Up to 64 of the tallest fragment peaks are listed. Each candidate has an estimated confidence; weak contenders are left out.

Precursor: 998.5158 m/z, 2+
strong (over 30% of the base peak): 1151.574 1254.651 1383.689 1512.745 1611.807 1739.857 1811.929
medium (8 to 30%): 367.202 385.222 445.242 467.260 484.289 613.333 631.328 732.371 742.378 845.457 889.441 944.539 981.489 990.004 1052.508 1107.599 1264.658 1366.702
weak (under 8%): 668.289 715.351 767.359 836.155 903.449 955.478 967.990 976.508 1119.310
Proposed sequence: (+57.02)-KAQVEEFYVITWNSPK (40%); K(+57.02)AQVEEFYVITWNSPK (35%); another sequence or form (25%)
Fragment annotation under the best match: 445.242 is y4, 631.328 is y5, 732.371 is y6, 845.457 is y7, 944.539 is y8, 1107.599 is y9, 1254.651 is y10, 1383.689 is y11, 1512.745 is y12, 1611.807 is y13, 1739.857 is y14, 385.222 is b3, 484.289 is b4, 613.333 is b5, 742.378 is b6, 889.441 is b7, 1052.508 is b8, 1151.574 is b9, 1264.658 is b10, 715.351 is y6-NH3, 467.260 is b4-NH3, 990.004 is precursor-NH3²⁺

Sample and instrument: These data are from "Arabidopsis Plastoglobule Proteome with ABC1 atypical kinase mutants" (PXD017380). Sample source (organism): Arabidopsis thaliana. Experimental condition: strain: Col-0; time: 2.5 weeks growth; medium: soil, 16 hour photoperiod. Digestion: trypsin. Spectra were acquired on Q Exactive.